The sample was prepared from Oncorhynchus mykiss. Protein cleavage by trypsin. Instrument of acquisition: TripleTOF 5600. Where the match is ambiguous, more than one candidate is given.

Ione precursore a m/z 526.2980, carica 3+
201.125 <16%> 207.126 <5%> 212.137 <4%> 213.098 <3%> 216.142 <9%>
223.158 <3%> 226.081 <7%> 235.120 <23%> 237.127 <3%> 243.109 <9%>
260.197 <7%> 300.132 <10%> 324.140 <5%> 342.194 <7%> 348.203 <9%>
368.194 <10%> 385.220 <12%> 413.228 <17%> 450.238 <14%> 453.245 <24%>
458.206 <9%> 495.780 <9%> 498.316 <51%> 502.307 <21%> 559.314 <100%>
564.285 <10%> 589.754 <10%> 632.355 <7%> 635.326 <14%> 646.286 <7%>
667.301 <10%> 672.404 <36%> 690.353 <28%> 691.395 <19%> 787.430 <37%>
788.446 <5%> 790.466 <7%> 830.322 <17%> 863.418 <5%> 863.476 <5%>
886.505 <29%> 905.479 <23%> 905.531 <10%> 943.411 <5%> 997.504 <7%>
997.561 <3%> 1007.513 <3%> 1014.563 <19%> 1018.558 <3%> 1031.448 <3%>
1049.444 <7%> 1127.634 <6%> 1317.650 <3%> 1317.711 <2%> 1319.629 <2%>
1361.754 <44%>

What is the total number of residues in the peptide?
A total of 15 residues.

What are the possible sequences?
SKPHIQVDIGGGQLK
Match confidence: near certain

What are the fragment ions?
y6 559.31
y13 1361.75
y8 787.43
y7 672.40
y9 886.51
PHIQVD internal 690.35
b8++ 453.25
b8 905.48
PH internal 235.12
y5 502.31
y10 1014.56
b6 691.40
b4 450.24
y8-H2O++ 385.22
GGGQ internal 300.13
PHI internal 348.20
GGQ internal 243.11
y2 260.20
b7 790.47
y11 1127.63
PH-CO internal 207.13
b9 1018.56
b13 1317.71

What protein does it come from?
Endoplasmic reticulum chaperone BIP (A0A8C7TUC5), residues 124 to 138 (shared; other genes: 5).